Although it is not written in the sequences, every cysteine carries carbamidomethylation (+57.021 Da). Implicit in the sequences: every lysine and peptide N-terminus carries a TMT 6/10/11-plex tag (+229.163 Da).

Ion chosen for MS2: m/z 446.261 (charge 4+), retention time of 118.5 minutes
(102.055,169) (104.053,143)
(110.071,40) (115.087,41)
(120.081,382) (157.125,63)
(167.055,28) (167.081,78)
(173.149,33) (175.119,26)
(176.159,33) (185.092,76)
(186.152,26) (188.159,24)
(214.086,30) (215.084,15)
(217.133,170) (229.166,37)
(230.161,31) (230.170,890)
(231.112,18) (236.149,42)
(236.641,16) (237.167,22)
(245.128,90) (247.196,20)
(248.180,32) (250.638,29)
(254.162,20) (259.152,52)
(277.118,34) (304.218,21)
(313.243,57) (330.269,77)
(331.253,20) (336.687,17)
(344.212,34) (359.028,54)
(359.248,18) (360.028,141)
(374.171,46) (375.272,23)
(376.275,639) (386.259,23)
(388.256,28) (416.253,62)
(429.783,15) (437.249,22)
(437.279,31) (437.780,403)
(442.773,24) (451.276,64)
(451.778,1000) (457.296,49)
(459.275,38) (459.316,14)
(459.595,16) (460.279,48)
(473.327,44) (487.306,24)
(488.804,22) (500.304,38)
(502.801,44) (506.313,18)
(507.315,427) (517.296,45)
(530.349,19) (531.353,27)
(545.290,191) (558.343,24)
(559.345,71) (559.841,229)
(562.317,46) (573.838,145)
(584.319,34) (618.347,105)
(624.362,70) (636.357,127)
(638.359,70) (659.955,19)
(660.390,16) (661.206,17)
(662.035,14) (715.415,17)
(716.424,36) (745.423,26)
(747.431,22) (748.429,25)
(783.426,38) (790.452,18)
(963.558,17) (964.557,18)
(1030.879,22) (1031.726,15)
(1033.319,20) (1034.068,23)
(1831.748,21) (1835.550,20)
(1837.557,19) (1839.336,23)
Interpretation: WEKPFEMK (0.99)
Formula: C76[13C]12H135N14[15N]3O19S | Calculated mass: 1781.0154 Da | Cleavages seen: 7 of 7 | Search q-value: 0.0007 | Neutral mass: 1781.015 Da
Matched peaks:
102.055,imm E
104.053,imm M
120.081,imm F
217.133,internal PF-CO
230.170,intact tag
245.128,internal PF
254.162,y2++
277.118,internal FE
359.248,y1-NH3+
374.171,internal PFE
376.275,y1+
388.256,a1+
416.253,b1+
442.773,b3-H2O++
451.778,b3++
487.306,internal EK
500.304,b4++
507.315,y2+
517.296,a2+
545.290,b2+
573.838,b5++
618.347,y3-H2O+
636.357,y3+
638.359,b6++
783.426,y4+

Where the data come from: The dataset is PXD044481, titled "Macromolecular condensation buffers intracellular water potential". In terms of species, the sample is from Mus musculus. Recorded for this sample: material: primary lung fibroblasts; tmt channels: control, hypoosmotic, hyperosmotic, low temperature, high temperature (duplicates) mixed in one run. The protein sample was treated with trypsin for digestion. The mass spectrometer used was Q Exactive, with HCD as the fragmentation method.